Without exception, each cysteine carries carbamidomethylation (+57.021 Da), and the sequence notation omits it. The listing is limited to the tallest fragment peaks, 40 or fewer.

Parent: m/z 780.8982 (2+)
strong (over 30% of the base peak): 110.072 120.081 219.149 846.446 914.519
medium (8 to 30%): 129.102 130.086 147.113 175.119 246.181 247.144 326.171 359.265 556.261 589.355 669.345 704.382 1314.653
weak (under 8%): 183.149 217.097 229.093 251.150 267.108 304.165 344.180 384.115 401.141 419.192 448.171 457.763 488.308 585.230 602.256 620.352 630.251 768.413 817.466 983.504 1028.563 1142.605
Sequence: FVGDNNPLDTELVK, 0.99
Modifications: none; Molecular formula: C69H109N17O24; Theoretical neutral mass: 1559.7831 Da; Mass error: -0.8 ppm; Protein's organism: Aliivibrio salmonicida
Peak identities:
- 120.081: Imm-F
- 129.102: y1-H2O
- 130.086: y1-NH3
- 147.113: y1
- 219.149: a2
- 229.093: internal NN
- 246.181: y2
- 247.144: b2
- 304.165: b3
- 326.171: internal PLD
- 344.180: internal TEL
- 359.265: y3
- 401.141: internal GDNN
- 419.192: b4
- 457.763: y8^2+
- 488.308: y4
- 556.261: internal PLDTE
- 589.355: y5
- 630.251: b6-NH3
- 669.345: internal PLDTEL
- 704.382: y6
- 817.466: y7
- 914.519: y8
- 1028.563: y9
- 1142.605: y10
- 1314.653: y12

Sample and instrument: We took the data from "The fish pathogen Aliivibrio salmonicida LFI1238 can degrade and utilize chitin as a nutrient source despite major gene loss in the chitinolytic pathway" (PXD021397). Species: Aliivibrio salmonicida LFI1238. Recorded for this sample: strain: LFI1238; medium: minimal medium with 1% beta-chitin as sole carbon source; time: mid-exponential phase. enzyme=trypsin. These are HCD spectra acquired on Q Exactive.